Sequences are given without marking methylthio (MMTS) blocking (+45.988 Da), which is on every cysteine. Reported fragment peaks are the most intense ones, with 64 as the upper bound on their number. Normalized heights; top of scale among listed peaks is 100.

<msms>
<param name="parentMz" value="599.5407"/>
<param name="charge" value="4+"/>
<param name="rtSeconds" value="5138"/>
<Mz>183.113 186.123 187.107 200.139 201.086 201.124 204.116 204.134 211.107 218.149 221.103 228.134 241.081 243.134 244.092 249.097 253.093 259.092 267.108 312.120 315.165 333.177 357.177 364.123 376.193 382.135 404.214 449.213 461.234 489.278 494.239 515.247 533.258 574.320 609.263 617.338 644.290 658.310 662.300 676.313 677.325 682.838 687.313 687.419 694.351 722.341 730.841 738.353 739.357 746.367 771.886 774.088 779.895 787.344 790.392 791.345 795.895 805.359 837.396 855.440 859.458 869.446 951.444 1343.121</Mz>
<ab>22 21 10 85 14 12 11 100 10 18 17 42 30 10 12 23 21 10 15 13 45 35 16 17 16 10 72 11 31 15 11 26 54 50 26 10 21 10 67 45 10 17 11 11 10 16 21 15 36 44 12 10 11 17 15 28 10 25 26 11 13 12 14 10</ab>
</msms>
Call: NLEHDIDNIREQLE[Methyl]EEAEGK
Chance of being right: 0.70
Next best: NLEHDIDNIREQLEE[Methyl]EAEGK [0.20]
From protein: Myosin heavy chain, muscle-like (LOC103520899, A0A3Q0JGS7)
Marked peaks (first sequence): y(2)-H2O+ at 186.12, y(2)-NH3+ at 187.11, a(2)+ at 200.14, internal EA at 201.09, y(2)+ at 204.13, b(2)-NH3+ at 211.11, b(2)+ at 228.13, internal EE-H2O at 241.08, internal LE at 243.13, internal EH-H2O at 249.10, internal HD at 253.09, internal EE at 259.09, internal EH at 267.11, y(3)-H2O+ at 315.17, y(3)+ at 333.18, b(3)+ at 357.18, internal EHD-H2O at 364.12, internal EHD at 382.14, y(4)+ at 404.21, b(4)+ at 494.24, y(5)-H2O+ at 515.25, y(5)+ at 533.26, b(5)+ at 609.26, y(6)-H2O+ at 644.29, y(6)+ at 662.30, a(6)+ at 694.35, b(6)+ at 722.34, b(12)-NH3++ at 730.84, b(12)++ at 739.36, y(13)++ at 779.90, y(7)-H2O+ at 787.34, b(13)++ at 795.90, y(7)+ at 805.36, y(14)++ at 837.40

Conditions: The sample was obtained from Diaphorina citri. The study compares protein profiles of blue and non-blue (gray and yellow) color morphs of the Asian citrus psyllid, which differ in flight capacity and in how efficiently they transmit the Huanglongbing-associated bacterium. It also asks how infection with that bacterium changes the abundance of immunity-related proteins in each morph. The peptides come from proteins digested with trypsin. Analysis was carried out on Q Exactive.